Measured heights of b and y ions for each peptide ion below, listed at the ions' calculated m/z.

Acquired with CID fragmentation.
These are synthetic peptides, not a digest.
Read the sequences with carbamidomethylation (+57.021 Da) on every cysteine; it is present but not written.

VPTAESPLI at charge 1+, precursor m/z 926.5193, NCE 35
(298.18;3) b3
(342.24;18) y3
(369.21;7) b4
(429.27;18) y4
(498.26;36) b5
(558.31;4) y5
(585.29;100) b6
(629.35;4) y6
(682.34;8) b7
(730.40;8) y7
(795.42;82) b8
(827.45;16) y8

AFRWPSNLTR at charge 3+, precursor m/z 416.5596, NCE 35
(138.59;1) y2++
(175.12;7) y1
(188.11;1) b3++
(195.13;2) y3++
(219.11;24) b2
(252.15;9) y4++
(276.17;42) y2
(281.15;7) b4++
(329.68;25) b5++
(344.19;18) y6++
(373.19;90) b6++
(375.21;9) b3
(389.25;53) y3
(430.21;14) b7++
(437.23;6) y7++
(486.76;20) b8++
(503.29;85) y4
(515.28;100) y8++
(537.28;2) b9++
(561.29;12) b4
(588.82;26) y9++
(590.33;24) y5
(658.35;1) b5
(687.38;5) y6
(745.38;8) b6
(859.42;3) b7
(873.46;1) y7

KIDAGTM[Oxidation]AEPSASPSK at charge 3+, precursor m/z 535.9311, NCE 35
(234.14;1) y2
(242.19;1) b2
(243.14;1) b5++
(245.14;1) y5++
(288.65;1) y6++
(293.66;1) b6++
(331.20;2) y3
(337.18;61) y7++
(357.21;2) b3
(367.18;2) b7++
(401.70;2) y8++
(402.70;7) b8++
(418.23;3) y4
(428.25;3) b4
(437.22;1) y9++
(467.22;90) b9++
(485.27;1) b5
(489.27;2) y5
(510.74;2) y10++
(515.75;4) b10++
(559.26;1) b11++
(561.26;1) y11++
(576.30;3) y6
(586.32;4) b6
(589.77;1) y12++
(594.78;3) b12++
(625.29;1) y13++
(638.30;3) b13++
(673.35;100) y7
(682.80;1) y14++
(686.82;1) b14++
(730.34;1) b15++
(733.35;6) b7
(739.35;1) y15++
(802.39;2) y8
(804.39;5) b8
(873.43;2) y9
(933.43;24) b9

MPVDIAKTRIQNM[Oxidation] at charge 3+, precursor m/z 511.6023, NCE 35
(166.05;3) y1
(229.10;2) b2
(280.10;2) y2
(328.17;2) b3
(339.17;1) y5++
(378.21;1) b7++
(389.70;1) y6++
(408.15;1) y3
(428.73;3) b8++
(443.20;2) b4
(453.74;1) y7++
(489.26;7) y8++
(506.78;1) b9++
(521.24;1) y4
(545.81;4) y9++
(556.28;1) b5
(563.33;1) b10++
(603.32;7) y10++
(627.32;5) b6
(627.36;5) b11++
(652.85;29) y11++
(677.34;1) y5
(684.38;6) b12++
(701.38;100) y12++
(755.41;1) b7
(778.39;2) y6
(856.46;3) b8
(906.48;1) y7
(977.52;1) y8
(1090.60;1) y9
(1125.64;1) b10

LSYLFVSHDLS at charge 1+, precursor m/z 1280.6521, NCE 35
(364.19;1) b3
(471.22;5) y4
(477.27;1) b4
(558.25;11) y5
(624.34;2) b5
(657.32;5) y6
(723.41;3) b6
(804.39;6) y7
(810.44;2) b7
(917.47;4) y8
(947.50;15) b8
(1062.53;74) b9
(1080.54;6) y9
(1167.57;1) y10
(1175.61;100) b10